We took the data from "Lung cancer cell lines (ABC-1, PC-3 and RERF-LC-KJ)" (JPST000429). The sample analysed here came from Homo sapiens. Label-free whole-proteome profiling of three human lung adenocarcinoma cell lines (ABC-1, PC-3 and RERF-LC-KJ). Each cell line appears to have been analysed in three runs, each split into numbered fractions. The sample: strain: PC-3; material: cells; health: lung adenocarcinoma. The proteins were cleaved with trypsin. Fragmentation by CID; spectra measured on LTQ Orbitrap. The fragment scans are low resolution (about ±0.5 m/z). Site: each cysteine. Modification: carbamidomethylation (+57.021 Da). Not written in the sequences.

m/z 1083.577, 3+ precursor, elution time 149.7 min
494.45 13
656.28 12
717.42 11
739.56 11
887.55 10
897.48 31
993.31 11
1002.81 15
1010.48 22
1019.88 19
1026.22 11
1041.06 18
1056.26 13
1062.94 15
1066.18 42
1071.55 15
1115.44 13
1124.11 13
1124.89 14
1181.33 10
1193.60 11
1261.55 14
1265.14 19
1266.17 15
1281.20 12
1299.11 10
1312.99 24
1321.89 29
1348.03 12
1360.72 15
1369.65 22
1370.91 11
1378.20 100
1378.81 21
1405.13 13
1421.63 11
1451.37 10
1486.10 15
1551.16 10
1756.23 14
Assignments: 494.45 (y4), 656.28 (b6), 887.55 (y8-H2O), 897.48 (b8), 1010.48 (b9), 1019.88 (y9), 1056.26 (y19++), 1066.18 (b19++), 1115.44 (b20++), 1265.14 (b23++), 1312.99 (b24-H2O++), 1321.89 (b24++), 1348.03 (y24++), 1378.20 (b25++), 1421.63 (b26++)
Candidate peptides:
#1 [+43.0058]-VADILTQLLQTDDSAEFNLVNNALLSIFK [speculative, 30%]
#2 something unlisted [fair, 70%]
Observed mass: 3247.709 Da